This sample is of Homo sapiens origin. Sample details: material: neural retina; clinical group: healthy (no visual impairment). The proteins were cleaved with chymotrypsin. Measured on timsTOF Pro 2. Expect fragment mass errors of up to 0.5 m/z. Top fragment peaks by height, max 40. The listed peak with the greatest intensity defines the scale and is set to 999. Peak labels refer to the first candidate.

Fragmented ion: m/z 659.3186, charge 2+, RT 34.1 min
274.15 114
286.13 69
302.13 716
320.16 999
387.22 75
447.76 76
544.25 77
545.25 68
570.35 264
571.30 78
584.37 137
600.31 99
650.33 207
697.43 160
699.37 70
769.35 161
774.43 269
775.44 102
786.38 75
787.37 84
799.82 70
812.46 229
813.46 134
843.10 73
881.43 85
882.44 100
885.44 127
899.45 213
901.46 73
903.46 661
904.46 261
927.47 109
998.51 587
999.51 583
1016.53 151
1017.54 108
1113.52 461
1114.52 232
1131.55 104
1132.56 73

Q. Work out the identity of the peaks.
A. 274.15 [a3], 302.13 [b3], 320.16 [y2], 387.22 [a4], 544.25 [b5], 650.33 [p-H2O²⁺], 769.35 [b7-NH3], 774.43 [y6], 775.44 [y6 isotope], 786.38 [b7], 881.43 [b8-H2O], 882.44 [b8-NH3], 885.44 [y7-H2O], 899.45 [b8], 903.46 [y7], 904.46 [y7 isotope], 998.51 [b9], 1016.53 [y8], 1017.54 [y8 isotope], 1113.52 [b10], 1131.55 [y9], 1132.56 [y9 isotope]

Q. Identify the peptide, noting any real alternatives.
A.
- DADLENKLVDW (near certain, 99%)

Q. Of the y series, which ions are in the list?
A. y2, y6, y7, y8 and y9.

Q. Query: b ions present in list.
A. b3, b5, b7, b8, b9 and b10.

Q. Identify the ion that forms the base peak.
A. Assignment for m/z 320.16: y2, i.e. the last 2 residues (DW), charge 1+.

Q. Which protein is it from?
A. Transgelin-3 (TAGLN3, Q9UI15), residues 23 to 33.